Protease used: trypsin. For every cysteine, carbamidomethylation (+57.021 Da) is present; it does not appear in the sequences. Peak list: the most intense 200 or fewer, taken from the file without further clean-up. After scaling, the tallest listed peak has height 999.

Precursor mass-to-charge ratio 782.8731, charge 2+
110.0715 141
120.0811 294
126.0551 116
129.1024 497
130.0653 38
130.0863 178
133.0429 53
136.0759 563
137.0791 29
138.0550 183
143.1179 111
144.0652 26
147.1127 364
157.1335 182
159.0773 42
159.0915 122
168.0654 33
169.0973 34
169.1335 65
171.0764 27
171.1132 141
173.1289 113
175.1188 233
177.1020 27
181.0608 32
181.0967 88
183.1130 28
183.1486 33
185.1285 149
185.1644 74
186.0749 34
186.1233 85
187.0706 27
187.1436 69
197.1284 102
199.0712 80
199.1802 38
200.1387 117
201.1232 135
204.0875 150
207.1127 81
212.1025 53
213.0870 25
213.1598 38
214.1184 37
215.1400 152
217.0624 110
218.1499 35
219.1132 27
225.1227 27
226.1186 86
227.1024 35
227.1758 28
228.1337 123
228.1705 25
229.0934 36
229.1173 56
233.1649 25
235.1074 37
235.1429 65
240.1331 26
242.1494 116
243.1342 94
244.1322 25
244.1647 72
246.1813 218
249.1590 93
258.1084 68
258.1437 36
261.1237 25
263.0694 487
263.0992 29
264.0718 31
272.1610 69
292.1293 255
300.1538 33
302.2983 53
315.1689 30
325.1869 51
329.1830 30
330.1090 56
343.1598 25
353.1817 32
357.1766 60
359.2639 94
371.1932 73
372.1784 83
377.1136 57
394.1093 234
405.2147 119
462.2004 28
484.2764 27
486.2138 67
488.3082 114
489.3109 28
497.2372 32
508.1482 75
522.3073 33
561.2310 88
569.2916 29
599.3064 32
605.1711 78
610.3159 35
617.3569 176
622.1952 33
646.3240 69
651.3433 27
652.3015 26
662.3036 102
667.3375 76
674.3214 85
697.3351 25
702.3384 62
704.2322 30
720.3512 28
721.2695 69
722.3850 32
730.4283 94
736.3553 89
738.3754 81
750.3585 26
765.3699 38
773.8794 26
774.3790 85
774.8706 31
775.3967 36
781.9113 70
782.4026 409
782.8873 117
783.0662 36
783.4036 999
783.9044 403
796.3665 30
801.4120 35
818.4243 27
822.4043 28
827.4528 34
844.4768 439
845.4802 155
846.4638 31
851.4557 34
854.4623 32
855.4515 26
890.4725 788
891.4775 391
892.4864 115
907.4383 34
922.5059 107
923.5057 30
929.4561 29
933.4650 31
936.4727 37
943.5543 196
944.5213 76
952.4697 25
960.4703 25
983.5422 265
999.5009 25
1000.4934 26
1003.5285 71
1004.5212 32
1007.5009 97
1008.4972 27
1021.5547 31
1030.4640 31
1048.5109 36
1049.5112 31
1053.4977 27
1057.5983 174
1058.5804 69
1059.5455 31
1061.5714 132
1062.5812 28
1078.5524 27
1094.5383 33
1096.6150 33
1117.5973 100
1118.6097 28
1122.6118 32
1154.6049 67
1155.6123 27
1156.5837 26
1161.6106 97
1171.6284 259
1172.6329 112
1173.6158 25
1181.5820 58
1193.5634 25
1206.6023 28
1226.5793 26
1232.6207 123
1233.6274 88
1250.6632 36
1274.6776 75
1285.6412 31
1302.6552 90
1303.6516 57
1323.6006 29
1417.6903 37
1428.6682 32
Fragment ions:
y1: 147.11
y2: 246.18
y3: 359.26
y4: 488.31
y5: 617.36
y6: 730.43
y7: 844.48
y8: 943.55
y9: 1057.60
y10: 1171.63
y11: 1302.66
y12: 1417.69
b2: 263.07
b3: 394.11
b4: 508.15
b5: 622.20
b6: 721.27
y1-H2O: 129.10
y1-NH3: 130.09
y2-H2O: 228.17
y7-NH3: 827.45
y10-NH3: 1154.60
y11-NH3: 1285.64
b2-CH4SO: 199.07
b3-CH4SO: 330.11
b5-NH3: 605.17
b6-NH3: 704.23
precursor-H2O++: 773.88
int. NIE: 357.18
int. IEE: 372.18
b2 isotope: 264.07
y4 isotope: 489.31
y7 isotope: 845.48
y10-NH3 isotope: 1155.61
y10 isotope: 1172.63
y11 isotope: 1303.65
Candidates: {"M(ox)DMNNVNIEEIVK": "firm"}
Elemental formula: C64H109N17O24S2; Error: +2.8 ppm; Bond coverage: 12 of 12; Precursor neutral mass: 1563.732 Da; Stretches of unproven order: none